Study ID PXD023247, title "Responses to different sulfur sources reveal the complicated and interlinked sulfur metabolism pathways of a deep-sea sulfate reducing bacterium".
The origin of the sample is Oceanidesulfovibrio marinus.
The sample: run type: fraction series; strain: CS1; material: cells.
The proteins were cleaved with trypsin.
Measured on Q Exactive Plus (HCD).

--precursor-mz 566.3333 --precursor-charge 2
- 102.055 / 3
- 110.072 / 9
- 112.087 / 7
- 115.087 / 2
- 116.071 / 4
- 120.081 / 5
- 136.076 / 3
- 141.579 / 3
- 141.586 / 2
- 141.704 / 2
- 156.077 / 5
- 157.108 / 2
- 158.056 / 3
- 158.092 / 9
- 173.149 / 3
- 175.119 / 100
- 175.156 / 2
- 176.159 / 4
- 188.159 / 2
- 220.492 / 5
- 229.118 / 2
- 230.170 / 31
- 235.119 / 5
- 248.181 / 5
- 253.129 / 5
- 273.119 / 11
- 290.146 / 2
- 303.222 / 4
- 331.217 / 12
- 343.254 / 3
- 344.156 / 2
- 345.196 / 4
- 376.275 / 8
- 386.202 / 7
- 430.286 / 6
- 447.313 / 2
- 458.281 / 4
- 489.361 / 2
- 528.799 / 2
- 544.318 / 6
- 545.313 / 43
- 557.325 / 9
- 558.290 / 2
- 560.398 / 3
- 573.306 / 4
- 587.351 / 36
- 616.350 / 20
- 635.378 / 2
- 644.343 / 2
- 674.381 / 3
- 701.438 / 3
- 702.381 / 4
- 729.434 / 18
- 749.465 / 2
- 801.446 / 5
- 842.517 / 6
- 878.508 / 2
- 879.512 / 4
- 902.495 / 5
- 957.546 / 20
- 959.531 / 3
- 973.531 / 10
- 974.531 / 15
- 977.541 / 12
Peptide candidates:
- (+229.16)-TVDALLDR	99%
Mods: a TMT 6/10/11-plex tag on the N-terminus
Molecular formula: C46[13C]4H87N12[15N]O16
Calculated mass: 1130.6498 Da
Backbone bonds with an ion: 7 of 7
Protein: Metallophosphoesterase (DQK91_14555, A0A6P1ZDG5)
Organism: Oceanidesulfovibrio marinus
Measured neutral mass: 1130.652 Da
Stretches of unproven order: none
Peaks accounted for: 175.119: y_1+ | 290.146: y_2+ | 587.351: y_5+ | 702.381: y_6+ | 801.446: y_7+ | 331.217: b_1+ | 430.286: b_2+ | 545.313: b_3+ | 616.350: b_4+ | 729.434: b_5+ | 842.517: b_6+ | 957.546: b_7+ | 157.108: y_1-H2O+ | 158.092: y_1-NH3+ | 273.119: y_2-NH3+ | 386.202: y_3-NH3+ | 303.222: a_1+ | 701.438: a_5+ | 557.325: prec-H2O++ | 229.118: int LD | 112.087: imm. R-NH3 | 230.170: cleaved tag